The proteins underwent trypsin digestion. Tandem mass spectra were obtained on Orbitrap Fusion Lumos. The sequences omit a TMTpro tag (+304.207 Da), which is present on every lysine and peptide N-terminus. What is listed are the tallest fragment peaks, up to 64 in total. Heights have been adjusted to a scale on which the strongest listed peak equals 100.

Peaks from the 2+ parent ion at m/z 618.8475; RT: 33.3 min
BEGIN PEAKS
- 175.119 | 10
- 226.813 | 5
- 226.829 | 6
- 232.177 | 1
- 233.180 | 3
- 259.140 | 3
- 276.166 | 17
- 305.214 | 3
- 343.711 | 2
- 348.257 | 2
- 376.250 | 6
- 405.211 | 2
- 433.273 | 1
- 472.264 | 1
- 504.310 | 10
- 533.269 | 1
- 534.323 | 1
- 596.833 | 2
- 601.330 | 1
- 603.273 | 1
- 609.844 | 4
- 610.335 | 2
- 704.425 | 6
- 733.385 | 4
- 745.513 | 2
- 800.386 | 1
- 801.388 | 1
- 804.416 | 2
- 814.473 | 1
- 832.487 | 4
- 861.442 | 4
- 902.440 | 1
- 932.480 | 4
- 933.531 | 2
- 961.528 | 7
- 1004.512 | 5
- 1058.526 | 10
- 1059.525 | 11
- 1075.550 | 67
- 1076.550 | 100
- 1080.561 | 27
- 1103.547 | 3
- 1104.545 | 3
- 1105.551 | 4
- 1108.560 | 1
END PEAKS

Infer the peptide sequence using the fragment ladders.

Taking the precursor at m/z 618.8475 with its charge of 2+, we get a neutral mass of 1235.680 Da.

y ions in order from the C-terminus, measured from water plus a proton (19.018):
y1 175.119: +156.101 = R
y2 276.166: +101.047 = T
y3 405.211: +129.045 = E
y4 533.269: +128.058 = Q
y6 733.385: +200.116 = a mass that would fit L/I + S, or T + V
y7 861.442: +128.057 = Q
Whole peptide (MH+) minus the last y ion: 375.25 = A with the terminal +304.21

b series (read from the N-terminus; start 1.007, a proton):
b1 376.250: +375.243 = A with the terminal +304.21
b2 504.310: +128.060 = Q
b4 704.425: +200.115 = a mass that would fit L/I + S, or T + V
b5 832.487: +128.062 = Q
b6 961.528: +129.041 = E
MH+ - H2O - last b ion: 257.15 = a mass that would fit R + T

Sequence with mass gaps: AQ{200.115}QETR.

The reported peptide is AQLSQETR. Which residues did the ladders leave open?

The gap of 200.115 is LS, calculated 200.116.
Total: 1235.679 Da calculated, 1235.680 Da from the precursor.

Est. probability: 99%
Labelled peaks:
ion	m/z
y1	175.119
y2-17	259.140
y2	276.166
tag ion	305.214
a1	348.257
b1	376.250
y3	405.211
b2	504.310
y4	533.269
y5-17	603.273
p-18^2	609.844
p-17^2	610.335
b4	704.425
y6	733.385
b5-18	814.473
b5	832.487
y7	861.442
a6	933.531
b6	961.528